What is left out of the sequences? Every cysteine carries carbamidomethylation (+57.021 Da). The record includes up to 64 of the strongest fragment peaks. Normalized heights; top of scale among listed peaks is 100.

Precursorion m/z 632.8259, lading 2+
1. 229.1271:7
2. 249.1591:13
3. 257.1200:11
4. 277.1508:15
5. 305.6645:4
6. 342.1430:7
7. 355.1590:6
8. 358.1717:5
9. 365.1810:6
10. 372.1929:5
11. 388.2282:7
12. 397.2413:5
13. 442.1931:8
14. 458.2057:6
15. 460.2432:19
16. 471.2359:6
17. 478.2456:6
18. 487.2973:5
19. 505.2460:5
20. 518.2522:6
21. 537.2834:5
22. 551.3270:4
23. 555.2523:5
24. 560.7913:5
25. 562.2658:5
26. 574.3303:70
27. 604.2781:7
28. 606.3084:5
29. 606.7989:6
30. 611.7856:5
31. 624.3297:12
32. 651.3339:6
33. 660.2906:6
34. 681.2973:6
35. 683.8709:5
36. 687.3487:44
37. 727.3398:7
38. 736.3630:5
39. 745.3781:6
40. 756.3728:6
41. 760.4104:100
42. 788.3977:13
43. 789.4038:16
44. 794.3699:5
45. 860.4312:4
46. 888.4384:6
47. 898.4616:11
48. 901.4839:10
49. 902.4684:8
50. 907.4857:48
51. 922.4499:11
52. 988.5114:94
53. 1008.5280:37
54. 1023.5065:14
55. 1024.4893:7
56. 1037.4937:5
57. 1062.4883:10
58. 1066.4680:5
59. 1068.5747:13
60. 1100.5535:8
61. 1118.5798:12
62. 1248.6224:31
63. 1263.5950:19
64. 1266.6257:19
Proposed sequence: GAQTFWSVVNR (confidence 99%)
Bond coverage: 6 of 10
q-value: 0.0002
Source protein: Huntingtin-interacting protein 1 (HIP1, O00291)
Protein positions: 72-82
Species: Homo sapiens
Neutral mass: 1263.637 Da
Residues the ladder does not order: G1-Q3, V9-R11
Fragment ions:
m/z 388.2282: y3
m/z 487.2973: y4
m/z 574.3303: y5
m/z 760.4104: y6
m/z 907.4857: y7
m/z 1008.5280: y8
m/z 257.1200: b3
m/z 358.1717: b4
m/z 505.2460: b5
m/z 372.1929: y6-NH3++
m/z 1118.5798: y9-H2O
m/z 229.1271: a3

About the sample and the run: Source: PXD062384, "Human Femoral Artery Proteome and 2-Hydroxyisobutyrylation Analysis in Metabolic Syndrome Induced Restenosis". The sample derives from Homo sapiens. Protease: trypsin. Spectra were acquired on timsTOF Pro. Processing: isotope clusters collapsed and converted to charge 1; other peaks left as measured.